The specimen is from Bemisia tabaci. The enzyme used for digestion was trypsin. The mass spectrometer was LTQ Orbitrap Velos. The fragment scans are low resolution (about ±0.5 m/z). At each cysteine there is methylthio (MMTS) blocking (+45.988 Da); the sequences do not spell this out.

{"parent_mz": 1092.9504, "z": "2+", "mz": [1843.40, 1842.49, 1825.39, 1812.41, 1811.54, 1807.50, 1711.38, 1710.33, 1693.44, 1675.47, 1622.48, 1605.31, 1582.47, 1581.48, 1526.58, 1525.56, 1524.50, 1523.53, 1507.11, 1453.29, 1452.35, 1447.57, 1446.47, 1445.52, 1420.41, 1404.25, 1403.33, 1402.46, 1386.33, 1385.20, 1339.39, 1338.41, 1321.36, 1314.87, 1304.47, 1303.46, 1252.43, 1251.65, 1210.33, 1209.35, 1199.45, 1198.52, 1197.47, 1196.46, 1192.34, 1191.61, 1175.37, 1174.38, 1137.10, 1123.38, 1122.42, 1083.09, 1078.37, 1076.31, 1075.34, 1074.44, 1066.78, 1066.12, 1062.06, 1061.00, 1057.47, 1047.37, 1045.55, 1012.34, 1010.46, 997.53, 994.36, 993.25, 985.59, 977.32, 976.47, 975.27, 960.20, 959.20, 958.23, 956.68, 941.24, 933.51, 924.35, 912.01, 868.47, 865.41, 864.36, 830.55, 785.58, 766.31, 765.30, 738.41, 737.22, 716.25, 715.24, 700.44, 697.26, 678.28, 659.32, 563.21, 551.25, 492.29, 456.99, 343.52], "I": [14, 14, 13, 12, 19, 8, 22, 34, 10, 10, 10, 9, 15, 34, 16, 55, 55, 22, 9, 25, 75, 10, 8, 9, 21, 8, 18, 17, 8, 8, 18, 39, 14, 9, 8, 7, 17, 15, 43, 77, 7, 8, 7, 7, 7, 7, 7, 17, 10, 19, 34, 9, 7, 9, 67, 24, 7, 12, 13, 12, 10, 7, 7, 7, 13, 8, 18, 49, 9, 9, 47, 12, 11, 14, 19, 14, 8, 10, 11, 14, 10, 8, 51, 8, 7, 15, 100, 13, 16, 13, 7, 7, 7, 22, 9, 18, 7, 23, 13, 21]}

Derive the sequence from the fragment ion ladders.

The uncharged mass of the precursor at m/z 1092.9504 (2+) is 2183.886 Da.

y series, C-terminal end first, starting from the mass of water plus a proton (19.018):
y? 492.29: +473.27 = residues left unassigned
y? 563.21: +70.92 = A
y? 678.28: +115.07 = D
y? 765.30: +87.02 = S
y? 864.36: +99.06 = V
y? 993.25: +128.89 = E
y? 1122.42: +129.17 = E
y? 1209.35: +86.93 = S
y? 1338.41: +129.06 = E
y? 1452.35: +113.94 = N
y? 1581.48: +129.13 = E
y? 1710.33: +128.85 = E
y? 1811.54: +101.21 = T
Spacing between the final y ion and MH+: 373.35 = residues left unassigned

Beginning at a proton (1.007), read the b ions from the N-terminus:
b? 1321.36: +1320.35 = residues left unassigned
b? 1420.41: +99.05 = V
b? 1622.48: +202.07 = a gap that could be A + M, or D + S, or T + T
b? 1693.44: +70.96 = A
b? 1842.49: +149.05 = C(+45.99)
From: last b ion; to: whole peptide (MH+ - H2O); difference: 324.39 = residues left unassigned

So far the sequence reads [373.35]TEENESEEVSDAC[324.39], with masses in place of the unread parts.

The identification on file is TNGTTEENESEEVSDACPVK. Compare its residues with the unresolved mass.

TNGT accounts for the 373.35 gap (calc. 373.160).
PVK accounts for the 324.39 gap (calc. 324.216).
Whole peptide: calculated 2183.883 Da, measured 2183.886.

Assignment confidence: near certain
Annotated peaks:
  456.99 b(5)-H2O+
  492.29 y(4)+
  563.21 y(5)+
  678.28 y(6)+
  715.24 b(7)-H2O+
  716.25 b(7)-NH3+
  765.30 y(7)+
  766.31 y(7)+ isotope
  864.36 y(8)+
  865.41 y(8)+ isotope
  956.68 y(17)++
  958.23 b(9)-H2O+
  975.27 y(9)-H2O+
  976.47 b(9)+ or y(18)-H2O++
  985.59 y(18)++
  993.25 y(9)+
  994.36 y(9)+ isotope
  1122.42 y(10)+
  1123.38 y(10)+ isotope
  1174.38 b(11)-H2O+
  1209.35 y(11)+
  1210.33 y(11)+ isotope
  1303.46 b(12)-H2O+
  1304.47 b(12)-NH3+
  1321.36 b(12)+
  1338.41 y(12)+
  1339.39 y(12)+ isotope
  1402.46 b(13)-H2O+
  1403.33 b(13)-NH3+
  1404.25 b(13)-NH3+ isotope
  1420.41 b(13)+
  1452.35 y(13)+
  1453.29 y(13)+ isotope
  1581.48 y(14)+
  1582.47 y(14)+ isotope
  1622.48 b(15)+
  1675.47 b(16)-H2O+
  1693.44 b(16)+
  1710.33 y(15)+
  1711.38 y(15)+ isotope
  1811.54 y(16)+
  1812.41 y(16)+ isotope
  1842.49 b(17)+
  1843.40 b(17)+ isotope